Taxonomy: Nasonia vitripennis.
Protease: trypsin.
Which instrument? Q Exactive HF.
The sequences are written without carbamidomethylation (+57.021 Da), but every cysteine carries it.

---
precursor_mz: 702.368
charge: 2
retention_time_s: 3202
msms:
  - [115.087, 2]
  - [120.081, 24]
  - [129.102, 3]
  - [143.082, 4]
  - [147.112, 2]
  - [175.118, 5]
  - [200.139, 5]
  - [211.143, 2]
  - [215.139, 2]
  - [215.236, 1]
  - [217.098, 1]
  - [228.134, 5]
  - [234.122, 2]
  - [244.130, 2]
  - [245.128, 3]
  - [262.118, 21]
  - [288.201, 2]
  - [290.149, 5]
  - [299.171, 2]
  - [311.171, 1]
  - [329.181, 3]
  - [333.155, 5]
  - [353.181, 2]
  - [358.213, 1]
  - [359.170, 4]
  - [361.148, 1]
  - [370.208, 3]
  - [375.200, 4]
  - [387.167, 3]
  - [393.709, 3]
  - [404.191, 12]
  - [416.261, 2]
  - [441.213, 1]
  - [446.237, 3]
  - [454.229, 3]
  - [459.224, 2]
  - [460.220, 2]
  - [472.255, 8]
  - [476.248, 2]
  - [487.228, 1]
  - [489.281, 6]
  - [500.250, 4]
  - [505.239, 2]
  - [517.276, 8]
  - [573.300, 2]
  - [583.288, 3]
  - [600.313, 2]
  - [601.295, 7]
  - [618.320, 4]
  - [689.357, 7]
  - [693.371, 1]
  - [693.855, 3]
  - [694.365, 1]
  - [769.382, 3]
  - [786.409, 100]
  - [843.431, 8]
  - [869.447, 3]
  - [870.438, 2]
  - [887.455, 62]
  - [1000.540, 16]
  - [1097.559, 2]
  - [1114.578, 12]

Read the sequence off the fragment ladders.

In neutral form, the 2+ precursor at m/z 702.368 has a mass of 1402.721 Da.

In the y series, reading runs from the C-terminus and begins at water plus a proton (19.018):
y1 175.118: +156.100 = R
y2 288.201: +113.083 = L/I
y3 416.261: +128.060 = Q
y? 689.357: +273.096 = perhaps C(+57.02) + L/I, or S + W (order unknown)
y? 786.409: +97.052 = P
y? 887.455: +101.046 = T
y? 1000.540: +113.085 = L/I
y? 1114.578: +114.038 = N
Subtract the last y ion from the whole peptide (MH+): 289.15 = a gap (residues unknown)

b ions: N-terminus first, starting mass one proton (1.007):
b2 143.082: +142.075 = perhaps A + A
b3 290.149: +147.067 = F
b4 404.191: +114.042 = N
b5 517.276: +113.085 = L/I
b6 618.320: +101.044 = T

From these steps alone: [142.075 Da]FNLTP[273.096 Da]QLR. Read L as L or I.

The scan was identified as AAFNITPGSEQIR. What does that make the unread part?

The gap of 142.075 is AA, calculated 142.074.
The gap of 273.096 is GSE, calculated 273.096.
The whole peptide comes to 1402.720 Da, against 1402.721 measured.

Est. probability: 99%
Fragment assignments: a2 115.087 | imm(F) 120.081 | b2 143.082 | y1 175.118 | internal NI-CO 200.139 | internal IT 215.139 | internal NI 228.134 | internal FN-CO 234.122 | internal FN 262.118 | y2 288.201 | b3 290.149 | internal NIT-H2O 311.171 | internal NIT 329.181 | internal AFN 333.155 | internal FNI 375.200 | b4-NH3 387.167 | y7++ 393.709 | b4 404.191 | y3 416.261 | internal AFNI 446.237 | internal FNIT 476.248 | a5 489.281 | b5-NH3 500.250 | b5 517.276 | b6-H2O 600.313 | b6-NH3 601.295 | b6 618.320 | y6 689.357 | prec-NH3++ 693.855 | y7-NH3 769.382 | y7 786.409 | y8-H2O 869.447 | y8-NH3 870.438 | y8 887.455 | y9 1000.540 | y10-NH3 1097.559 | y10 1114.578